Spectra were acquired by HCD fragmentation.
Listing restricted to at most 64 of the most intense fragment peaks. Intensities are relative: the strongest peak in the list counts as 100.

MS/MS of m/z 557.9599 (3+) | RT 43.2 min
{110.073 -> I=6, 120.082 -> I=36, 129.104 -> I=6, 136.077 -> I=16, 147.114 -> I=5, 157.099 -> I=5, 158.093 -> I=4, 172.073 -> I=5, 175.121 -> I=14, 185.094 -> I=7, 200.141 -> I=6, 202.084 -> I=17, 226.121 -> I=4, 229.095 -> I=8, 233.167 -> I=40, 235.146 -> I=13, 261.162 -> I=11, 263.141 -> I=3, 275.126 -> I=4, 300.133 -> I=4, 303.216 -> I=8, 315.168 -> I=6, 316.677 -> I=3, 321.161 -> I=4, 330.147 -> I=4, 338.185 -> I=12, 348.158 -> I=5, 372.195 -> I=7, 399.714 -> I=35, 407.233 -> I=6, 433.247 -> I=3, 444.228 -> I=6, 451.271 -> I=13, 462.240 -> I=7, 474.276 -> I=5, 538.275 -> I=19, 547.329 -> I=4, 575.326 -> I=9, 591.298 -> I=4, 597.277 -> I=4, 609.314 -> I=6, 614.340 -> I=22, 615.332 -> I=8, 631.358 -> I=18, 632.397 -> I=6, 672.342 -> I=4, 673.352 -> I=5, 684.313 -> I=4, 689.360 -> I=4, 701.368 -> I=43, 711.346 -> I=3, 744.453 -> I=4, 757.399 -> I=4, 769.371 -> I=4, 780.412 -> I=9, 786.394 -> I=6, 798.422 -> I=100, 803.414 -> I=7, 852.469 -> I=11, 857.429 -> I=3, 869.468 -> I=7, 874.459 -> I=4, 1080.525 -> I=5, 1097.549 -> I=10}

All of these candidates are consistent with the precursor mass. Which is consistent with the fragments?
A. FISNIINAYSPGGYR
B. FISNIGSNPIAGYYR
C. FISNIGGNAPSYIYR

C, namely FISNIGGNAPSYIYR.

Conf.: very high
Matched peaks: 798.422 (y6) | 701.368 (y5) | 233.167 (a2) | 120.082 (imm(F)) | 399.714 (y6^2) | 614.340 (y4) | 202.084 (int(SN)) | 136.077 (imm(Y)) | 175.121 (y1) | 451.271 (y3) | 338.185 (y2) | 261.162 (b2) | 1097.549 (y10) | 780.412 (y6-H2O) | 575.326 (b5) | 229.095 (int(GGN)) | 462.240 (b4) | 185.094 (int(PS)) | 803.414 (b8) | 869.468 (y7) | 315.168 (int(ISN)) | 444.228 (b4-H2O) | 786.394 (b8-NH3) | 157.099 (int(PS-CO)) | 1080.525 (y10-NH3) | 348.158 (int(PSY)) | 172.073 (int(GN)) | 300.133 (int(GGNA)) | 321.161 (y2-NH3) | 547.329 (a5) | 330.147 (int(PSY-H2O)) | 672.342 (b7-NH3) | 158.093 (y1-NH3) | 857.429 (b9-NH3)